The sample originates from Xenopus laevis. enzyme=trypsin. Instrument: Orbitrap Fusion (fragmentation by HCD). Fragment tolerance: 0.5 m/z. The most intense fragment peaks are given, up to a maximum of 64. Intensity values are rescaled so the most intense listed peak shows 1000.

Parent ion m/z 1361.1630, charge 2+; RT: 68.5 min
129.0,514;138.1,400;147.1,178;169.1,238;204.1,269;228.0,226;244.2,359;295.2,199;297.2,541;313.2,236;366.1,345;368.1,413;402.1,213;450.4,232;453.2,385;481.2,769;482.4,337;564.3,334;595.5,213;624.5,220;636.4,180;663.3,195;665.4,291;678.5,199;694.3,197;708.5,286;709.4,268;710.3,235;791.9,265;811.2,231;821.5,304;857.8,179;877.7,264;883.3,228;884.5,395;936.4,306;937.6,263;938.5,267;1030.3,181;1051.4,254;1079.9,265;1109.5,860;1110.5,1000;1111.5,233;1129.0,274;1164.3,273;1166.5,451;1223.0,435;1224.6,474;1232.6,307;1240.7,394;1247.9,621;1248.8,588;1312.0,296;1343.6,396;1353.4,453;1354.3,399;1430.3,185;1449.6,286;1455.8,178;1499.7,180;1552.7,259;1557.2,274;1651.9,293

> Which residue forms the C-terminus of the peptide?
Lysine, K.

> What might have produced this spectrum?
VKPAQALIDNDGLYNPECDTNGVFK [very strong, 98%]

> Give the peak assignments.
y(1)-H2O at 129.0; y(1) at 147.1; a(3) at 297.2; y(4) at 450.4; y(5) at 564.3; b(6) at 595.5; y(6) at 665.4; b(7) at 708.5; b(8) at 821.5; y(8) at 883.3; b(9) at 936.4; y(10) at 1109.5; y(23) 2+ at 1247.9; y(13) at 1499.7

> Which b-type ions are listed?
b6, b7, b8 and b9.

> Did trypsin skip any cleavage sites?
No missed cleavages.

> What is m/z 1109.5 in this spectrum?
It is y(10) at m/z 1109.5: the last 10 residues (PECDTNGVFK), charge 1+.